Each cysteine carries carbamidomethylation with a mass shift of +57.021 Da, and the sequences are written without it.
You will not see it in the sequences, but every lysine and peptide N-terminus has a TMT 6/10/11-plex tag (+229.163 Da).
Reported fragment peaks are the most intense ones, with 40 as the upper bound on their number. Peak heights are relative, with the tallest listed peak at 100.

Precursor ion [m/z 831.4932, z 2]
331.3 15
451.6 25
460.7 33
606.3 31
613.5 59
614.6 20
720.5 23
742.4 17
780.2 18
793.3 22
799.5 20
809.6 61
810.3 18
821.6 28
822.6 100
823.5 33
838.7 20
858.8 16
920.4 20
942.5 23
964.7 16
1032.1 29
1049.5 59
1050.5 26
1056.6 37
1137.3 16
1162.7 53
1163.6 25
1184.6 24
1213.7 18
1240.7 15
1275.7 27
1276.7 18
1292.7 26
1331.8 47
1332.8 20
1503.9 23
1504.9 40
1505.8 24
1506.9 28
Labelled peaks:
precursor-H2O 2+	822.6
b7	1049.5
y5	613.5
b8	1162.7
y11	1331.8
y9	1056.6
b3	606.3
b5	821.6
b9	1275.7
b7 M+1	1050.5
b8 M+1	1163.6
y10	1184.6
y8	942.5
b4	720.5
b6	920.4
y5 M+1	614.6
y11 M+1	1332.8
b9 M+1	1276.7
y6	742.4
b1	331.3
First choice: TFQNTVELIIVR
Confidence: very strong
Runners-up: -
Matched intensity: 57% | Backbone bonds with an ion: 9 of 11 | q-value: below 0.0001 | Protein: Erbin (ERBIN, Q96RT1) | Location: 1397-1408 | Measured neutral mass: 1660.972 Da | Order taken from the database: I10-R12

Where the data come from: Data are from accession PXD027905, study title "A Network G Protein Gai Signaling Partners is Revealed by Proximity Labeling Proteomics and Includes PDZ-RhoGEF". Taxon: Homo sapiens. Cleaved with trypsin. Instrument: Orbitrap Fusion; fragmentation: CID. Fragment masses are of low resolution, good to about 0.5 m/z.